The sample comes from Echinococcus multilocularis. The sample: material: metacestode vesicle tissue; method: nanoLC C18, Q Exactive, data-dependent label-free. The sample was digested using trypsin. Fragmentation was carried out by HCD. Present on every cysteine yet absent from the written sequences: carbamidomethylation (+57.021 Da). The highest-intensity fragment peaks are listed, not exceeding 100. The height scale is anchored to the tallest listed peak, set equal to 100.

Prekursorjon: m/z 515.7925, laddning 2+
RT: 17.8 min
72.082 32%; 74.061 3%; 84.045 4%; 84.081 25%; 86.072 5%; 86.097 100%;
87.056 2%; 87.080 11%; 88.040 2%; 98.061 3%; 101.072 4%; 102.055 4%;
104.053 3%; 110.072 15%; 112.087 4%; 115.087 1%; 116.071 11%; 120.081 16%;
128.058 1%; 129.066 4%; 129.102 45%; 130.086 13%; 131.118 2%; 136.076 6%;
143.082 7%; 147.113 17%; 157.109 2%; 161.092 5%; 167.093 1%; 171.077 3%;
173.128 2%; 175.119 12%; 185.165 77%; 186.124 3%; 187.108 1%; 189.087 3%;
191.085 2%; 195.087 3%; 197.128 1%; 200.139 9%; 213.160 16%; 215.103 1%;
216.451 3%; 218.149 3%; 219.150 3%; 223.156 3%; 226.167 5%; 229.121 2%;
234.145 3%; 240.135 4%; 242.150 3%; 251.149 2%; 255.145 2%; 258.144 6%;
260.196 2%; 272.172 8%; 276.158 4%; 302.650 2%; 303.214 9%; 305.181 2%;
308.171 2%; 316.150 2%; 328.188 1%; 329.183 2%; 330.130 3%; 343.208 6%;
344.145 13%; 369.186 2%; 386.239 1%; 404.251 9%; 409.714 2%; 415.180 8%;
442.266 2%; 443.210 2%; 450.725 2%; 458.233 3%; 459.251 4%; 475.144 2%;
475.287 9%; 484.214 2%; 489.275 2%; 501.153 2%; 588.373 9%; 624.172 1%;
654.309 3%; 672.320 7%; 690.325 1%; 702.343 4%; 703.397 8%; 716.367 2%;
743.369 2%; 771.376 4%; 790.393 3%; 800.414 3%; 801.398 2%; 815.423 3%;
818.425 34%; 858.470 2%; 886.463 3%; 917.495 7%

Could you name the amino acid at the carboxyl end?
K, that is, lysine.

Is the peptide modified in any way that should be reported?
Modifications to report: none.

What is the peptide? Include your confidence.
LVDDLAKEK (99%)

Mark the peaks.
imm(V) 72.082
imm(E-H2O) 84.045
imm(K-NH3) 84.081
imm(L/I) 86.097
imm(D) 88.040
imm(E) 102.055
y1-H2O 129.102
y1-NH3 130.086
y1 147.113
a2 185.165
int VD-CO 187.108
int AK 200.139
b2 213.160
int VD 215.103
int DL 229.121
y2-H2O 258.144
y2 276.158
b3 328.188
int AKE 329.183
int VDD 330.130
int DDL 344.145
y3-H2O 386.239
y3 404.251
y7²⁺ 409.714
int DDLA 415.180
int LAKE 442.266
b4 443.210
y8²⁺ 459.251
y4 475.287
y5 588.373
y6 703.397
y7-H2O 800.414
y7-NH3 801.398
y7 818.425
y8 917.495

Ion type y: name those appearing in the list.
y1, y2, y3, y4, y5, y6, y7 and y8.

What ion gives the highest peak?
Ion: imm(L/I). m/z: 86.097. Corresponds to the immonium ion of leucine or isoleucine.

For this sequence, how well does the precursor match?
Error in ppm: -0.2 (calculated m/z 515.7926).

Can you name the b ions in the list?
b2, b3 and b4.